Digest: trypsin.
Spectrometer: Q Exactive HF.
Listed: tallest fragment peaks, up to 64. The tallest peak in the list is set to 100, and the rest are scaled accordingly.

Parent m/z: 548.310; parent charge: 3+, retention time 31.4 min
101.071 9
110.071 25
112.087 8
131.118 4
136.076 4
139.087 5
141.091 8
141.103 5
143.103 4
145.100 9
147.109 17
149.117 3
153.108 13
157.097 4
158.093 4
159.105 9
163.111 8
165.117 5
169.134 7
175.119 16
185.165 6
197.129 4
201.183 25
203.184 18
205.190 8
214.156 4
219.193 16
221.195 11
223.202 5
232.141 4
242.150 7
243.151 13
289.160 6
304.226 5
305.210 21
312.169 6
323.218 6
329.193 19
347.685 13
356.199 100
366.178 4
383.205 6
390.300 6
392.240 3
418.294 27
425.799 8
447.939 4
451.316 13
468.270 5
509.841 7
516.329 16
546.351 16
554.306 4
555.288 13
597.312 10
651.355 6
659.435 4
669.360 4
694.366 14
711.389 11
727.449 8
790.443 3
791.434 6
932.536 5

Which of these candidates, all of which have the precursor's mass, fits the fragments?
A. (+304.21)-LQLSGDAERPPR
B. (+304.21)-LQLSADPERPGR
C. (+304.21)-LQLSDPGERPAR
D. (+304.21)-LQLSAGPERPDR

Chosen: B ((+304.21)-LQLSADPERPGR). Matches among the b and y ions: 4 for A, 10 for B, 4 for C and 4 for D.

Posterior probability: 99%
Explained peaks:
175.12 → y(1)
232.14 → y(2)
329.19 → y(3)
243.15 → y(4)²⁺
711.39 → y(6)
356.20 → y(6)²⁺
418.29 → b(1)
546.35 → b(2)
659.44 → b(3)
932.54 → b(6)
158.09 → y(1)-NH3
312.17 → y(3)-NH3
468.27 → y(4)-NH3
597.31 → y(5)-NH3
694.37 → y(6)-NH3
347.69 → y(6)-NH3²⁺
390.30 → a(1)
214.16 → int(QL-CO)
242.15 → int(QL)
383.21 → int(PER)
101.07 → imm. Q
112.09 → imm. R-NH3
305.21 → whole tag